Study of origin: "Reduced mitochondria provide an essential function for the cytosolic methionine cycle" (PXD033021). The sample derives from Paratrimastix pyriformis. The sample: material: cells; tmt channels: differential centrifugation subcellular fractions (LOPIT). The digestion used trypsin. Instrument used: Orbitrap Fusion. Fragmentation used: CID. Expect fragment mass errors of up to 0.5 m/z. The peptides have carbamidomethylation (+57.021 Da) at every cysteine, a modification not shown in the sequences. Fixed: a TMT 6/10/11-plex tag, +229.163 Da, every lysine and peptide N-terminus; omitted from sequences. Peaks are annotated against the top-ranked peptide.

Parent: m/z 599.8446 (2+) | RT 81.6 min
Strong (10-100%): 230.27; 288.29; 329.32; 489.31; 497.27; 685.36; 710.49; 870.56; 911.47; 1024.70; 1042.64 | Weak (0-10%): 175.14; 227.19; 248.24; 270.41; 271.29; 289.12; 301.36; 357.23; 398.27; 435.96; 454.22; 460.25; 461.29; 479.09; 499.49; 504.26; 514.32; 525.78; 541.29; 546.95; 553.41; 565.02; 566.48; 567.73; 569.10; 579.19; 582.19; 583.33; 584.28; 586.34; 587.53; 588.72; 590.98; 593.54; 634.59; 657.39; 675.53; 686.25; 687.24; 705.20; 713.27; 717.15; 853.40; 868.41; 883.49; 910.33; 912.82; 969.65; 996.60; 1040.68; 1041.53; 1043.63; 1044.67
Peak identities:
- b6+, 911.47
- y2+, 288.29
- b4+, 685.36
- y7+, 870.56
- y6+, 710.49
- b2+, 489.31
- b1+, 329.32
- y4-NH3+, 497.27
- b7+, 1024.70
- p-H2O++, 590.98
- a1+, 301.36
- a4+, 657.39
- a6+, 883.49
- y4+, 514.32
- y2-NH3+, 271.29
- y1+, 175.14
- a2+, 461.29
- b4+ M+1, 686.25
ID: VCPVPELR, 0.98
Theoretical neutral mass: 1197.6743 Da | Mass error: +0.3 ppm | Explained intensity: 73% | Bonds covered: 5 of 7 | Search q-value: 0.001 | Taxon: Paratrimastix pyriformis | Neutral mass: 1197.675 Da | Order not fixed by the main ion series: P3-V4, P5-E6